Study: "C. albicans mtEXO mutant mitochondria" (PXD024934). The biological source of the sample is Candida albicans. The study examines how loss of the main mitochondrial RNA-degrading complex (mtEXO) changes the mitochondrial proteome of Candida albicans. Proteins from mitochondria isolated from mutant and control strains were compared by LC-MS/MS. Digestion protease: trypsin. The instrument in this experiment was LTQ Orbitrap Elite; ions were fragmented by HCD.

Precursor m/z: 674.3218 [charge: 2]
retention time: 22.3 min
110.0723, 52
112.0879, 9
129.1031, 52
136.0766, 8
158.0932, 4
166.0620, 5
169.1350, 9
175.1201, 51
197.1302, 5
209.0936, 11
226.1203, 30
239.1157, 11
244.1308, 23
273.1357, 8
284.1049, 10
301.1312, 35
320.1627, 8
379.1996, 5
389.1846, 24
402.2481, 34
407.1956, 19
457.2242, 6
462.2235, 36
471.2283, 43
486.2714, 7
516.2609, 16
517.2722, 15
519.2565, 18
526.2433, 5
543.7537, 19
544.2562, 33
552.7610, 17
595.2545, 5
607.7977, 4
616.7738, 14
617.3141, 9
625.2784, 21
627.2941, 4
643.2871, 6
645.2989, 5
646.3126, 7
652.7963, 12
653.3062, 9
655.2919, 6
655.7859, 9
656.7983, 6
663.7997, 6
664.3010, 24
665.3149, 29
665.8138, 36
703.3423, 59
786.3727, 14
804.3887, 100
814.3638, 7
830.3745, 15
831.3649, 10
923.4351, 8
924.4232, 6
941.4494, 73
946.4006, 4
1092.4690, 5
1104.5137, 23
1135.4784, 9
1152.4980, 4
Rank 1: DKYHTGEDNIR (confident)
Modifications: none | Molecular formula: C56H86N18O21 | Cleavages seen: 7 of 10 | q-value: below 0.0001 | Protein: Vacuolar membrane protease (CAALFM_C604650WA, Q59RF7) | Protein's organism: Candida albicans | Order taken from the database: D1-K2, G6-E7, N9-I10
Identified fragments:
ion	m/z
y1	175.1201
y3	402.2481
y4	517.2722
y6	703.3423
y7	804.3887
y8	941.4494
y8^2	471.2283
y9	1104.5137
y9^2	552.7610
b2	244.1308
b3	407.1956
b4	544.2562
b5	645.2989
b7	831.3649
b8	946.4006
y1-17	158.0932
y7-18	786.3727
y8-18	923.4351
y8-17	924.4232
y8-18^2	462.2235
y9-18^2	543.7537
y10-18^2	607.7977
b2-18	226.1203
b3-18	389.1846
b4-18	526.2433
b5-18	627.2941
a3	379.1996
a4	516.2609
parent-18^2	665.3149
parent-17^2	665.8138
internal HT	239.1157
internal YH-28	273.1357
internal YH	301.1312
Imm-H	110.0723
Imm-R-17	112.0879
Imm-Y	136.0766